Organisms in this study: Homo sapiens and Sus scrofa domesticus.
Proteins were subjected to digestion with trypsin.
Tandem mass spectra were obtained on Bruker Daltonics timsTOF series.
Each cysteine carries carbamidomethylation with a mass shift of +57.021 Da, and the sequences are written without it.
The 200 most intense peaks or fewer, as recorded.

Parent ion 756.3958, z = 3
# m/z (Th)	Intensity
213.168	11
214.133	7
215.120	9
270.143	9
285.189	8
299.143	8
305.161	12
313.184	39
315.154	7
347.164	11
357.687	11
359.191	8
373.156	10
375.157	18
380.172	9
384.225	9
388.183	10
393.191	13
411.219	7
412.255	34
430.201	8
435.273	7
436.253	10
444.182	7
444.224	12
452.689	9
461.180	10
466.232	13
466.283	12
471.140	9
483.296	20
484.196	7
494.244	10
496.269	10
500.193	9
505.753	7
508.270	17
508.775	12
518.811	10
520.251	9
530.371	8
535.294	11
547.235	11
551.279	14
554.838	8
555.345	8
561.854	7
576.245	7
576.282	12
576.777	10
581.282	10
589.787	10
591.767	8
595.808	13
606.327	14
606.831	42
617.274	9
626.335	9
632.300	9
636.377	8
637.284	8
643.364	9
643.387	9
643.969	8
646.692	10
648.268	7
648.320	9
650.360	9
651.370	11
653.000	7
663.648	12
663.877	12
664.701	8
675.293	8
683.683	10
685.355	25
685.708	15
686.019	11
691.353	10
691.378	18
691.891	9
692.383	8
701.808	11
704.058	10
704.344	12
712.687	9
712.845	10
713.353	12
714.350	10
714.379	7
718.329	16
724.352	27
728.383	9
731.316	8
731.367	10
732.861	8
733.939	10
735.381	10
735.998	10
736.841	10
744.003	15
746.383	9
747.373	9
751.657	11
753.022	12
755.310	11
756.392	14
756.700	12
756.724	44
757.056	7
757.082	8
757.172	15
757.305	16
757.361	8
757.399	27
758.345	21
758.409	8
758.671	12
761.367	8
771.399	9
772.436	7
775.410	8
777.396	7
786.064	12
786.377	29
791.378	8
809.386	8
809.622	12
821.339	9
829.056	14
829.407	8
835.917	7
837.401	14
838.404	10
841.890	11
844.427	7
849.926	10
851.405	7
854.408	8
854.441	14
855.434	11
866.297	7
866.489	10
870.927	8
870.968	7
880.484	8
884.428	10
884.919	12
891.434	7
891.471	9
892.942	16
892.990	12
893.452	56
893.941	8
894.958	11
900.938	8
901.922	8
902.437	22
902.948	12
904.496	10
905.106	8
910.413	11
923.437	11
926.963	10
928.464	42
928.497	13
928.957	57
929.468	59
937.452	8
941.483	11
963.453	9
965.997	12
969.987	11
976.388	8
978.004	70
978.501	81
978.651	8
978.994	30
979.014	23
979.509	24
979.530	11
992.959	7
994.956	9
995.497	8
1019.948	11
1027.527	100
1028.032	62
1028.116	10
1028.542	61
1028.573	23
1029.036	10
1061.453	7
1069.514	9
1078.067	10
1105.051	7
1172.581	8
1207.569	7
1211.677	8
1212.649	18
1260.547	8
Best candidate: NVVVACENGLPVHLDQSIFR (90%)
Mods: only the fixed ones
Calculated mass: 2266.1528 Da
Precursor mass error: +5.6 ppm
Matched intensity: 25%
Cleavages seen: 9 of 19
From protein: Angiogenin (ANG, P03950)
Position in protein: 126-145
Protein's organism: Homo sapiens
Order not fixed by the main ion series: N1-V2, C6-N8, G9-L10, P11-V12, H13-D15, Q16-S17, I18-R20
Matched peaks:
a3: 285.189
y2-17: 305.161
b3: 313.184
b4: 412.255
y3: 435.273
b5: 483.296
y8^2: 508.270
y8^2 iso1: 508.775
y10^2: 606.327
y5: 650.360
y18^3: 685.355
y12^2: 691.378
y6-18: 747.373
prec^3: 756.392
y15-17^2: 884.428
y15^2: 892.942
y16^2: 928.464
y17^2: 978.004
y17^2 iso1: 978.501
y18^2: 1027.527
y18^2 iso1: 1028.032
y18^2 iso2: 1028.542
y18^2 iso3: 1029.036
y10: 1211.677